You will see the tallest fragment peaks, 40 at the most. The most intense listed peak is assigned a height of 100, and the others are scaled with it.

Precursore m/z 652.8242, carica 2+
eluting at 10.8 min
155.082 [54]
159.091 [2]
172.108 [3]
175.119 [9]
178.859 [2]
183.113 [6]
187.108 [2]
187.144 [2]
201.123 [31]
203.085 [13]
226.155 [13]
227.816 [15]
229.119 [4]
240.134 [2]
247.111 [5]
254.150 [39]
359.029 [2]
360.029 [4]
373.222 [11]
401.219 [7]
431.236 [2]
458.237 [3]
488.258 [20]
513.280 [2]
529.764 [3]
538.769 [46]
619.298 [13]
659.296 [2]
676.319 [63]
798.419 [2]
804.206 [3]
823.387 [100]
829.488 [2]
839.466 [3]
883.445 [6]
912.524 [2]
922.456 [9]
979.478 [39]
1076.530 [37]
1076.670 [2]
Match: EVPGVFGMGNAAR
Match confidence: 99%
Modified residues: none
Elemental formula: C56H89N17O17S
Cleavages seen: 9 of 12
Observed mass: 1303.634 Da
Assignments:
- PG internal, 155.082
- y1, 175.119
- a2, 201.123
- b2, 229.119
- VPG internal, 254.150
- PGVF internal, 401.219
- y4, 431.236
- PGVFG internal, 458.237
- y5, 488.258
- y11(2+), 538.769
- y6, 619.298
- y7-NH3, 659.296
- y7, 676.319
- y8, 823.387
- y9, 922.456
- y10, 979.478
- y11, 1076.530

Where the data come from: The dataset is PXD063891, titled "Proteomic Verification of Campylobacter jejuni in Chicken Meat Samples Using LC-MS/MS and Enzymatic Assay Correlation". Recorded for this sample: material: bacterial colonies isolated from retail chicken meat; medium: selective agar, microaerobic, 37 °C; extract: whole-cell lysate, in-gel trypsin digest. Proteolytic enzyme: trypsin. Run on Orbitrap Exploris 240.